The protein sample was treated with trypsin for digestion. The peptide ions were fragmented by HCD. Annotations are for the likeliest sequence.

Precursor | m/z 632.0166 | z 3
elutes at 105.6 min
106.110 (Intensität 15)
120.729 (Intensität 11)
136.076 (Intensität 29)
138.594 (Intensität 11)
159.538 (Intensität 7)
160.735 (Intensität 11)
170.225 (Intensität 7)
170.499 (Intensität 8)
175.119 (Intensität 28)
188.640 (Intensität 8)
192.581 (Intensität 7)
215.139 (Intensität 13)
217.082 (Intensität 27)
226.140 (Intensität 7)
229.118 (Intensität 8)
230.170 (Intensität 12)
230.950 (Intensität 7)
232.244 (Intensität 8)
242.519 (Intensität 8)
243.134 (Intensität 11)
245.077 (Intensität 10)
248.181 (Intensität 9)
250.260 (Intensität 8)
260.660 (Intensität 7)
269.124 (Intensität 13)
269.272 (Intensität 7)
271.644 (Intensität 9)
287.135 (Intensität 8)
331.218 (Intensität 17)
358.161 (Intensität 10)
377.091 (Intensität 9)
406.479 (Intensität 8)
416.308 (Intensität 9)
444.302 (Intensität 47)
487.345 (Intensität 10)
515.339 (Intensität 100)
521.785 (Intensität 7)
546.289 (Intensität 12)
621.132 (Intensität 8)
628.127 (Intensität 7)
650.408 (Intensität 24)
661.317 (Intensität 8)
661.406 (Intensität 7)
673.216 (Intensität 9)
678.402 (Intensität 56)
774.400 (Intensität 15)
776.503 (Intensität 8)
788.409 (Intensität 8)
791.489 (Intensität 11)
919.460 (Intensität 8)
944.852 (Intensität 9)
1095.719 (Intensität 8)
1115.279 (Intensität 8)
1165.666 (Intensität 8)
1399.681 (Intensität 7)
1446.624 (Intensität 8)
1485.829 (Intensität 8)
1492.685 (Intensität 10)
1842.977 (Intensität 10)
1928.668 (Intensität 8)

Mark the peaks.
175.12 is y1 +R | 546.29 is y4 +ELE | 661.32 is y5 +D | 774.40 is y6 +L | 331.22 is b1 +[+229.1629]-T | 444.30 is b2 +L | 515.34 is b3 +A | 678.40 is b4 +Y | 791.49 is b5 +I | 287.14 is y2-NH3 | 416.31 is a2 | 487.35 is a3 | 650.41 is a4 | 215.14 is internal-EL-CO | 217.08 is internal-SE | 229.12 is internal-LD | 243.13 is internal-EL | 245.08 is internal-DE | 358.16 is internal-ELD | 136.08 is imm. Y | 230.17 is intact tag

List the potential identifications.
[+229.1629]-TLAYIISELDELER (99%)

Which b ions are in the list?
b1, b2, b3, b4 and b5.

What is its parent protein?
V-type proton ATPase subunit D 1 (Vha36-1, Q9V7D2), residues 183 to 196.

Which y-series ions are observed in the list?
y1, y4, y5 and y6.